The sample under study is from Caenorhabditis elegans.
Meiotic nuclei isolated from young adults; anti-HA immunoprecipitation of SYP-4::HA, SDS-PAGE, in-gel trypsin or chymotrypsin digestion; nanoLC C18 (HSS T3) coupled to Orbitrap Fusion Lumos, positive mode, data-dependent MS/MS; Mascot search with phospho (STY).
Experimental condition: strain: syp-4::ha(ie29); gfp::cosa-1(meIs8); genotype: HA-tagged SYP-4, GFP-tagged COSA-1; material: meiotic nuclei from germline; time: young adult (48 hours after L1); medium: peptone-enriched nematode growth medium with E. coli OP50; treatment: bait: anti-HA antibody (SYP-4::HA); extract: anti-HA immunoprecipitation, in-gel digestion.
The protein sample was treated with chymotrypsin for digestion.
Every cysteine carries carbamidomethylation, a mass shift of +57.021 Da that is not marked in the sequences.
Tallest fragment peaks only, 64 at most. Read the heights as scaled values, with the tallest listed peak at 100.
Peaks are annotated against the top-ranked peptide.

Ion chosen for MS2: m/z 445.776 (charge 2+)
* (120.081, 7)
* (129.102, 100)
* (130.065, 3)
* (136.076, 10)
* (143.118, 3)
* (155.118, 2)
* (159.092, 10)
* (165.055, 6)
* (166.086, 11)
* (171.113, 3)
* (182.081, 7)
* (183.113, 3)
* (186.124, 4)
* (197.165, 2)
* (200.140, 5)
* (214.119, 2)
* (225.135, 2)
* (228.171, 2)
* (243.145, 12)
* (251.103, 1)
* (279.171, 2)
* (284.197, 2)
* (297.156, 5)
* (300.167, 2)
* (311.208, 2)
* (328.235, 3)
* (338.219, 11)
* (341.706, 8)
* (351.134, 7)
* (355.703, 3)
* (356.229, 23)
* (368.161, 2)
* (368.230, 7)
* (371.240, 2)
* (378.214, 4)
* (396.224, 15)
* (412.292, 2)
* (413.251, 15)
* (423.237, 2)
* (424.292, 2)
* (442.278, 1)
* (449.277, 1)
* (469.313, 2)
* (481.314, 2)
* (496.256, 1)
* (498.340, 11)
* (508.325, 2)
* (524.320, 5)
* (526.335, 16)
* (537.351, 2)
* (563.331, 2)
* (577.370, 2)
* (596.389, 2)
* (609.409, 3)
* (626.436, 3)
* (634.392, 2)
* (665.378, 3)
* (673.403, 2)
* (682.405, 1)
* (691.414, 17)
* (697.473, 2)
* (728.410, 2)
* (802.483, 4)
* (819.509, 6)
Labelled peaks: 166.09 = y1 +F | 279.17 = y2 +L | 449.28 = y4 +IG | 577.37 = y5 +K | 634.39 = y6 +G | 691.41 = y7 +G | 819.51 = y8 +K | 200.14 = b2 +AK | 442.28 = b5 +GGK | 802.48 = y8-17 | 183.11 = b2-17 | 297.16 = b4-17 | 537.35 = b6-18 | 120.08 = immonium F
Proposed peptide: AKGGKIGLF (secure)
PTMs: none
Elemental formula: C42H71N11O10
Theoretical neutral mass: 889.5385 Da
Explained intensity: 17%
Bond coverage: 7 of 8
Source protein: ATP synthase subunit beta, mitochondrial (atp-2, P46561)
Observed mass: 889.537 Da
Residues whose order the peaks leave open: I6-G7